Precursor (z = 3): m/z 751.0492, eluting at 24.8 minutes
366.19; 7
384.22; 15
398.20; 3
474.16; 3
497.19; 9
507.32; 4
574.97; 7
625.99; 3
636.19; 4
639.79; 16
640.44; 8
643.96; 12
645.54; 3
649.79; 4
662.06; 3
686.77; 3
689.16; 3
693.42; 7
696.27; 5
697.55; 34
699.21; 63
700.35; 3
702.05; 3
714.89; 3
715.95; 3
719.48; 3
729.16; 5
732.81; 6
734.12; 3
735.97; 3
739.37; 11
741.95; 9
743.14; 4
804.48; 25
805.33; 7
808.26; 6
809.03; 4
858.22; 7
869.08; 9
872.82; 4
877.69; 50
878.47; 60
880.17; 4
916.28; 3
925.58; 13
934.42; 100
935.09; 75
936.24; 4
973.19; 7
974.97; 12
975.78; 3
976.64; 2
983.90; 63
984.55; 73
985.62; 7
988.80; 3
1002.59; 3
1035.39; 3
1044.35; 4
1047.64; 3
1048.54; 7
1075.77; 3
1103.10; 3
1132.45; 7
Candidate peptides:
- GVKVLFVDDNQREDETGTTK [0.99]
Modifications: none | Calculated monoisotopic mass: 2250.1128 Da | Mass error: +5.8 ppm | Share of listed intensity explained: 54% | Cleavages seen: 10 of 19 | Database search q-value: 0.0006 | Species: Trichococcus patagoniensis | Order not shown by the fragments: G1-V2, V7-D8, N10-R12, E13-D14, T16-K20
What each peak is: b4 at 384.22 | b5 at 497.19 | y6 at 636.19 | y11++ at 639.79 | b6 at 643.96 | y12++ at 697.55 | y18+++ at 699.21 | b13-H2O++ at 741.95 | y14++ at 804.48 | b14++ at 808.26 | b8 at 858.22 | y15-H2O++ or y15-NH3++ at 869.08 | b15++ at 872.82 | y15++ at 877.69 | y8 at 880.17 | y16-H2O++ or y16-NH3++ at 925.58 | y16++ at 934.42 | y17-H2O++ at 974.97 | y17++ at 983.90

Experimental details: Sample species: Trichococcus patagoniensis. Sample details: strain: DSM 18806T; material: cells; treatment: growth at 0 °C; extract: French press lysate, in-gel tryptic digest; fraction: gel slice d. Proteins were digested with trypsin. The spectra come from LTQ Orbitrap, and fragmentation was by CID. Low-resolution MS/MS; allow 0.5 m/z on fragment masses.